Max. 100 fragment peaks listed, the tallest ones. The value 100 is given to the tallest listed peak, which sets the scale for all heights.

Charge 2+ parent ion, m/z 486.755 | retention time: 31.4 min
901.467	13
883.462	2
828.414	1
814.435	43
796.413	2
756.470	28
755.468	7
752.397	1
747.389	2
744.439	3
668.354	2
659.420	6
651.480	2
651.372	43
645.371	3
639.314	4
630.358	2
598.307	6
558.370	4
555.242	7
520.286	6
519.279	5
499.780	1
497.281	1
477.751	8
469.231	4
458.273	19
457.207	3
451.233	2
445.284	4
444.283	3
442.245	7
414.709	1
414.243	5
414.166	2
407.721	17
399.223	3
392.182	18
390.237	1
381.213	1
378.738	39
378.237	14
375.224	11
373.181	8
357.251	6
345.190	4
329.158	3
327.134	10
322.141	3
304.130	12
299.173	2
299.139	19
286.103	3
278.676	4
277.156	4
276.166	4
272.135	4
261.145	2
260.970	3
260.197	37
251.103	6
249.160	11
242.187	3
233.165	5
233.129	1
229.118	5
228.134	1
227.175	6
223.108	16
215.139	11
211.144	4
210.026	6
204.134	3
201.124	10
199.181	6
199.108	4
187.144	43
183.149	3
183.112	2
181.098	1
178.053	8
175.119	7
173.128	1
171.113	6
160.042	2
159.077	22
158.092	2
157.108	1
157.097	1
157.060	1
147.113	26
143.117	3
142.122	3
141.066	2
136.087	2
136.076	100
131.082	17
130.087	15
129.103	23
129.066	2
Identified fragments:
| m/z | ion |
|---|---|
| 147.11 | y1 |
| 260.20 | y2 |
| 375.22 | y3 |
| 651.37 | y5 |
| 814.44 | y6 |
| 407.72 | y6(2+) |
| 901.47 | y7 |
| 451.23 | y7(2+) |
| 159.08 | b2 |
| 322.14 | b3 |
| 129.10 | y1-18 |
| 130.09 | y1-17 |
| 242.19 | y2-18 |
| 883.46 | y7-18 |
| 141.07 | b2-18 |
| 304.13 | b3-18 |
| 131.08 | a2 |
| 477.75 | prec-18(2+) |
| 201.12 | internal ID-28 |
| 223.11 | internal SY-28 |
| 229.12 | internal ID |
| 249.16 | internal YI-28 |
| 251.10 | internal SY |
| 277.16 | internal YI |
| 299.14 | internal YY-28 |
| 327.13 | internal YY |
| 392.18 | internal YID |
| 414.17 | internal SYY |
| 555.24 | internal YYID |
| 136.08 | imm. Y |
First choice: ASYYIDIK - high, 99%
PTMs: none; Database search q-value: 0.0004; Taxon: Dictyostelium discoideum; Observed mass: 971.495 Da; Order not fixed by the main ion series: Y4-I5

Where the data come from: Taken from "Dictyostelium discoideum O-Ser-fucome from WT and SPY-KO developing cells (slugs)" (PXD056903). The sample was sourced from Dictyostelium discoideum. Recorded for this sample: strain: AX3; genotype: wild type; treatment: immunoprecipitation with anti-O-Ser-fucose antibody; extract: anti-FOS immunoprecipitate. The protease here was trypsin. Fragmentation by HCD; spectra measured on Q Exactive Plus.